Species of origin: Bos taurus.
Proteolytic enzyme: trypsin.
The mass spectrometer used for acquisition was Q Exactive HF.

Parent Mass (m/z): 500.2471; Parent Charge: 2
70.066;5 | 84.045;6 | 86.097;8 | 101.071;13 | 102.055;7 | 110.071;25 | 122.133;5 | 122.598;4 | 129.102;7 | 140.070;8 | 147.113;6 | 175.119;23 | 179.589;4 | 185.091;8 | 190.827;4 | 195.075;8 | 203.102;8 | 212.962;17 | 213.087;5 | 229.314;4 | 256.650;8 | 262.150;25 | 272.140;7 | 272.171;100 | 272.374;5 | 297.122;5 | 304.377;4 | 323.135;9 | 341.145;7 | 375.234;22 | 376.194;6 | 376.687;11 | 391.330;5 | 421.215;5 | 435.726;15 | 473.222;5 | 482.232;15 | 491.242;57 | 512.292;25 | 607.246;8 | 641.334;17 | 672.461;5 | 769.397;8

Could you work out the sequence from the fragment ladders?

The 2+ precursor at m/z 500.2471 corresponds to a neutral mass of 998.480 Da.

y series | from C-terminus | start H2O + H+ (19.018):
y1 175.119: +156.101 = R
y2 262.150: +87.031 = S
y3 375.234: +113.084 = L/I
y4 512.292: +137.058 = H
y5 641.334: +129.042 = E
y6 769.397: +128.063 = Q
Last y ion to MH+: 230.09 = a gap that could be E + T, or M + V

Combined: [230.09 Da]QEHLSR. These steps give only the mass of each gap. L stands for leucine or isoleucine, which have the same mass.

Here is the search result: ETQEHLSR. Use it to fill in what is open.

ET weighs 230.090, for the gap of 230.09.
Whole peptide: calculated 998.478 Da, measured 998.480.

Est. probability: 99%
Explained peaks:
- 491.242: prec-H2O++
- 512.292: y4
- 262.150: y2
- 110.071: imm(H)
- 175.119: y1
- 375.234: y3
- 641.334: y5
- 435.726: y7++
- 101.071: imm(Q)
- 376.687: y6-NH3++
- 256.650: y4++
- 607.246: b5-H2O
- 769.397: y6
- 203.102: a2
- 86.097: imm(L/I)
- 102.055: a1
- 341.145: b3-H2O
- 376.194: y6-H2O++
- 84.045: imm(E-H2O)
- 213.087: b2-H2O